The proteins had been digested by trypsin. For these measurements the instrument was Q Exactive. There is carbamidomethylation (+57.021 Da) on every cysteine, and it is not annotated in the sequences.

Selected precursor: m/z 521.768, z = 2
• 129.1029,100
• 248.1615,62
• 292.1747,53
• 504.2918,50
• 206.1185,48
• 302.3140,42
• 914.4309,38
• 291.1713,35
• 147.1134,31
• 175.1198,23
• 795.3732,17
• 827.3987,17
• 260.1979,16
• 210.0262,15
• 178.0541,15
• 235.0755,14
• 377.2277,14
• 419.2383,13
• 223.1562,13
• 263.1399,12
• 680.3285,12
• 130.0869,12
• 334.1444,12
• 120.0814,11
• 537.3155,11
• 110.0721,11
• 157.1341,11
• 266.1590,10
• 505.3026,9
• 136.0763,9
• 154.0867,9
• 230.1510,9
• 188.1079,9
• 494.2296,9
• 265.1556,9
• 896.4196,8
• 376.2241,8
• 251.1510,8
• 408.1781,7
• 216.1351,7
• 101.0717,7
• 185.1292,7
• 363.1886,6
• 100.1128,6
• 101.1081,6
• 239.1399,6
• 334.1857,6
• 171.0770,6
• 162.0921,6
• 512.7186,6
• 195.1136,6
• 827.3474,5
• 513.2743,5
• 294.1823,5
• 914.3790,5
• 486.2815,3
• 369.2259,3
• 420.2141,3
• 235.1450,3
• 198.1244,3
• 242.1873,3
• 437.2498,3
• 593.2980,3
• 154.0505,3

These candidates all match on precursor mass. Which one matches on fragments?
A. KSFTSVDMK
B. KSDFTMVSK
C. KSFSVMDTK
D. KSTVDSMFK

Candidate C.

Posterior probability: 0.99
Peak labels: a1 101.1081 | F immonium 120.0814 | y1-18 129.1029 | y1-17 130.0869 | y1 147.1134 | b2-18 198.1244 | b2 216.1351 | y2-18 230.1510 | y2 248.1615 | y3 363.1886 | y4 494.2296 | y5 593.2980 | y6 680.3285 | b7 795.3732 | y7 827.3987 | b8 896.4196 | y8 914.4309